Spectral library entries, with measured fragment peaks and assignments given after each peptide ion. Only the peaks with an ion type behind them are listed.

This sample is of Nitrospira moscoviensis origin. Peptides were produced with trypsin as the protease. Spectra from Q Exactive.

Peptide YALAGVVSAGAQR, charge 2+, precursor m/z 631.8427
(101.071,9) imm(Q)
(112.087,5) imm(R-NH3)
(129.065,4) int(AG)
(129.102,20) int(GV-CO)
(136.075,80) imm(Y)
(157.097,5) int(GV)
(157.132,28) int(AL-CO)
(158.092,6) y1-NH3
(175.118,29) y1
(185.127,32) int(AL)
(200.102,3) int(AQ)
(207.112,44) a2
(228.134,9) int(AGV)
(235.106,100) b2
(242.149,9) int(LAG)
(257.121,3) int(GAQ)
(286.149,7) y2-NH3
(287.132,4) int(SAGA)
(303.173,18) y2
(341.217,6) int(LAGV)
(348.189,25) b3
(391.233,4) a4
(419.223,4) b4
(431.235,15) y4
(502.269,13) y5
(572.279,6) y6-NH3
(589.302,40) y6
(688.370,69) y7
(787.434,20) y8
(844.457,71) y9
(915.494,65) y10
(1028.574,17) y11
Reliability: 99%

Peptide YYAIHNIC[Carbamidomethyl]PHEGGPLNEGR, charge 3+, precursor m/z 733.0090
(158.091,4) y1-NH3
(175.118,12) y1
(200.138,13) int(NI-CO)
(207.123,22) int(PH-CO)
(215.113,4) y2-NH3
(223.154,5) int(IH-CO)
(228.133,6) int(NI)
(232.139,35) y2
(235.120,22) int(PH)
(251.149,14) int(IH)
(252.108,39) int(HN)
(267.110,9) int(HE)
(299.137,100) a2
(322.185,17) int(AIH)
(325.184,3) int(PLN)
(327.132,99) b2
(361.181,6) y3
(364.159,7) int(PHE)
(365.191,20) int(IHN)
(388.164,9) int(NIC[Carbamidomethyl])
(398.169,75) b3
(436.227,15) int(AIHN)
(475.223,13) y4
(525.218,15) int(HNIC[Carbamidomethyl])
(533.254,26) y10++
(581.780,29) y11++
(588.312,4) y5
(620.312,7) a5
(635.290,6) b10++
(648.315,7) b5
(661.798,11) y12++
(678.658,4) y18+++
(678.993,6) y18+++ M+1
(685.360,21) y6
(718.337,4) y13++
(718.841,6) y13++ M+1
(742.380,18) y7
(762.353,8) b6
(775.358,22) y14++
(799.400,99) y8
(835.373,13) y15-NH3++
(843.884,50) y15++
(910.433,9) y9-H2O
(911.413,4) y9-NH3
(928.441,65) y9
(935.945,11) y17++
(1035.463,12) b8
(1065.501,15) y10
(1145.527,5) y11-NH3
(1162.551,66) y11
(1305.563,5) y12-NH3
(1322.589,27) y12
(1435.658,12) y13
(1549.698,9) y14
Reliability: 99%

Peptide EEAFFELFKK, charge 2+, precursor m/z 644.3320
(101.107,3) imm(K)
(102.055,14) a1
(120.080,100) imm(F)
(129.102,54) y1-H2O
(130.086,11) y1-NH3
(147.112,21) y1
(191.117,12) int(AF-CO)
(219.111,4) int(AF)
(231.096,29) a2
(233.164,2) int(LF-CO)
(241.081,16) b2-H2O
(243.133,4) int(EL)
(249.122,7) int(FE-CO)
(257.197,4) y2-H2O
(259.091,19) b2
(261.159,2) int(LF)
(267.148,5) int(FF-CO)
(275.206,15) y2
(276.169,15) int(FK)
(277.117,18) int(FE)
(295.143,3) int(FF)
(312.118,15) b3-H2O
(330.128,6) b3
(366.179,3) int(AFF)
(390.201,13) int(FEL)
(422.275,12) y3
(424.187,7) int(FFE)
(459.184,5) b4-H2O
(479.770,3) y7++
(495.219,4) int(EAFF)
(515.288,2) y8++
(535.358,10) y4
(537.266,4) int(FFEL)
(646.385,3) y5-H2O
(664.400,10) y5
(811.466,20) y6
(958.541,8) y7
(1029.578,8) y8
Reliability: 99%